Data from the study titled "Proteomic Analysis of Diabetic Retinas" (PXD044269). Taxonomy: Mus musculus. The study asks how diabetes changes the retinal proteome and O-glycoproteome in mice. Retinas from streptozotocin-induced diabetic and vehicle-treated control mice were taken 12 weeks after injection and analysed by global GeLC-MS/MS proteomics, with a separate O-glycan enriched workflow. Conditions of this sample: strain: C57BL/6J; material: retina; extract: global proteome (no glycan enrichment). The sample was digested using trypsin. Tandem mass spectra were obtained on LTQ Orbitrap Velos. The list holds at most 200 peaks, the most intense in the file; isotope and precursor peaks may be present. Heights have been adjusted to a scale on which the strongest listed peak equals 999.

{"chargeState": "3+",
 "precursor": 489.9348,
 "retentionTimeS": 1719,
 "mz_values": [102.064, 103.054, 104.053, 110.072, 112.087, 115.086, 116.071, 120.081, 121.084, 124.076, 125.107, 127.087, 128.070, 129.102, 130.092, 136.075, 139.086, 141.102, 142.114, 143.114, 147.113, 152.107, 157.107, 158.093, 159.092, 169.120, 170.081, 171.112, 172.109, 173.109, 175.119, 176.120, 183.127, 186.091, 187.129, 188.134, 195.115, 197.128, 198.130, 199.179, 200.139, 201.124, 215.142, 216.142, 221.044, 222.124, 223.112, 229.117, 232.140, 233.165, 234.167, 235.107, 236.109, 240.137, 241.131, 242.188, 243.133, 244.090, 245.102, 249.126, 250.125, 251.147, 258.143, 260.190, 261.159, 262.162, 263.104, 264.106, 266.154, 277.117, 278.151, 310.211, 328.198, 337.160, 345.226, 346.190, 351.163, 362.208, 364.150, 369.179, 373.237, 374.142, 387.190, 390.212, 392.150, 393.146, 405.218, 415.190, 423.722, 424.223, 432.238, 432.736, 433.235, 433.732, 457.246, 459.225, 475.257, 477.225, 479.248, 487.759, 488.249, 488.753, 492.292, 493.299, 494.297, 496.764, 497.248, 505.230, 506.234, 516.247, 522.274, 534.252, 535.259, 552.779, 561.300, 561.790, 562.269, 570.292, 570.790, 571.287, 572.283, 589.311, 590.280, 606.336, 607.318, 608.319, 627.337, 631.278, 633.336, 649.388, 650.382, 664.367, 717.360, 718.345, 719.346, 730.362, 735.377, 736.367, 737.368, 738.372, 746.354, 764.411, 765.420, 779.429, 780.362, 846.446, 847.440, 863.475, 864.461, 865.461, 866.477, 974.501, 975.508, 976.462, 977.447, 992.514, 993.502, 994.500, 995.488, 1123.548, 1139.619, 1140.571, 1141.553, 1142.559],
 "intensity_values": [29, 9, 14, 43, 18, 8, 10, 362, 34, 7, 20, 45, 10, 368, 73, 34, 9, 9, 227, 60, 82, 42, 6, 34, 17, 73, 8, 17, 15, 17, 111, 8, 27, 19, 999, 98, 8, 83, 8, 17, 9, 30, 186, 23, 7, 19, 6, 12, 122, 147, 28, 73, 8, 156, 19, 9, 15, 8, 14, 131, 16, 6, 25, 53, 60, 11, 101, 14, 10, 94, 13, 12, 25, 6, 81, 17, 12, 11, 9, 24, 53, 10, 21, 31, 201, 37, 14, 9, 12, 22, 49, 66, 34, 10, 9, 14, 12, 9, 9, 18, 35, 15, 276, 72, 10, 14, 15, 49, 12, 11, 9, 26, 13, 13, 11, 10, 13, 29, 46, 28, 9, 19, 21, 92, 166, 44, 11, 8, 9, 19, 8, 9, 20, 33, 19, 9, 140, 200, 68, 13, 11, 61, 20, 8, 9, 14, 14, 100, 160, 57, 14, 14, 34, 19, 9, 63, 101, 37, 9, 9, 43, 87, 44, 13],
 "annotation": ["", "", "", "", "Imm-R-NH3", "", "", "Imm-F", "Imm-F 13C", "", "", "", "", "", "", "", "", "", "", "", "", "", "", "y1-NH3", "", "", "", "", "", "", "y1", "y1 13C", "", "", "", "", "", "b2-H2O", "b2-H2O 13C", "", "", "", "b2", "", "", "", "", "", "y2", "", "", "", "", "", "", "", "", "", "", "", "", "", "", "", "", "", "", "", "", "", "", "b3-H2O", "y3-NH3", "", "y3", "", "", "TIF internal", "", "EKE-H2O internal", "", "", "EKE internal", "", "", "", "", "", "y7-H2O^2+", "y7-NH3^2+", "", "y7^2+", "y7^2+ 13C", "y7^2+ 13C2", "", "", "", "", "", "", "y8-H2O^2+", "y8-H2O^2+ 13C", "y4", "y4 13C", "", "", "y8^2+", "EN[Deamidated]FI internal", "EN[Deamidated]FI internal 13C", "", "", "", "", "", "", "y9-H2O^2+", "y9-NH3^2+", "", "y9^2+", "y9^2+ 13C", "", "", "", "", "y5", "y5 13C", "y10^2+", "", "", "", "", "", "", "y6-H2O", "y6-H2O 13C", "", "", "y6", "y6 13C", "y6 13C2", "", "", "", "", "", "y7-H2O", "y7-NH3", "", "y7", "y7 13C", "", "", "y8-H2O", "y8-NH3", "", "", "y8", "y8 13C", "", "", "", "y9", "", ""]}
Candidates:
* ITIFEKEN[Deamidated]FIGR: highly likely, 90%
Modified residues: deamidation on N8 | Calculated monoisotopic mass: 1466.7769 Da | Precursor error: +3.8 ppm | Matched intensity: 37% | Bonds covered: 10 of 11 | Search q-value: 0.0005 | Observed mass: 1466.783 Da | Order not shown by the fragments: I1-T2